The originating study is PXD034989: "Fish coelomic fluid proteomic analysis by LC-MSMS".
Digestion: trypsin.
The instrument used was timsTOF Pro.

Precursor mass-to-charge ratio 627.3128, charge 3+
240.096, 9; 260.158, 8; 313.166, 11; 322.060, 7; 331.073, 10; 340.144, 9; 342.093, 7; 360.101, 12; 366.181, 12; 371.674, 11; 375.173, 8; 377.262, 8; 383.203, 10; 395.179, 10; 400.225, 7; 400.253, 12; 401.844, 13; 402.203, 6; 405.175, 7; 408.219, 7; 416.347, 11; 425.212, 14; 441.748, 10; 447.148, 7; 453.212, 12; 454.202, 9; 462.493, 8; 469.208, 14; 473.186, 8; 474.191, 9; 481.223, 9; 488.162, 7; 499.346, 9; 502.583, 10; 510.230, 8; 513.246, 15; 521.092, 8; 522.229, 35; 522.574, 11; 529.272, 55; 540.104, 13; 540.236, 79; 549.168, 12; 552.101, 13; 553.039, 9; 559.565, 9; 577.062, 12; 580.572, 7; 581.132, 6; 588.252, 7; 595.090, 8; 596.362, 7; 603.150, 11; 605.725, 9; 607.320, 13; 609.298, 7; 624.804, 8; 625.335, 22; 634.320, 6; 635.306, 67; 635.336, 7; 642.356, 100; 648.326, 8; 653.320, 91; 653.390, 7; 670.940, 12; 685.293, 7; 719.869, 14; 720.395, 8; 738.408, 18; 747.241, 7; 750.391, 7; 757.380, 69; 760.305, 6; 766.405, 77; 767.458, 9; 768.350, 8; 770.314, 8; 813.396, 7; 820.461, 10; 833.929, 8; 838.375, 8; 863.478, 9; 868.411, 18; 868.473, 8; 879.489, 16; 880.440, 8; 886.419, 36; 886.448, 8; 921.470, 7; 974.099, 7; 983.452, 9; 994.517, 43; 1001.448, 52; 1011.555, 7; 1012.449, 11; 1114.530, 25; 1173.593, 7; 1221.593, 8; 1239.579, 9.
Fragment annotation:
m/z 400.225: y3
m/z 529.272: y4
m/z 642.356: y5
m/z 757.380: y6
m/z 886.419: y7
m/z 1001.448: y8
m/z 1114.530: y9
m/z 453.212: b4
m/z 540.236: b5
m/z 653.320: b6
m/z 766.405: b7
m/z 879.489: b8
m/z 994.517: b9
m/z 383.203: y3-NH3
m/z 625.335: y5-NH3
m/z 313.166: y5-NH3^2+
m/z 868.411: y7-H2O
m/z 983.452: y8-H2O
m/z 522.229: b5-H2O
m/z 635.306: b6-H2O
m/z 425.212: a4
m/z 738.408: a7
m/z 342.093: int DED-H2O
m/z 360.101: int DED
m/z 473.186: int LDED
Peptide matches:
- SLDHSIILDEDLEQPR 0.99
Mods: none | Theoretical neutral mass: 1878.9323 Da | Share of listed intensity explained: 57% | Backbone bonds with an ion: 10 of 15 | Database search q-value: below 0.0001 | Protein match: Very low-density lipoprotein receptor-like (lrp13, A0A8C9ZWA4) | Protein positions: 643-658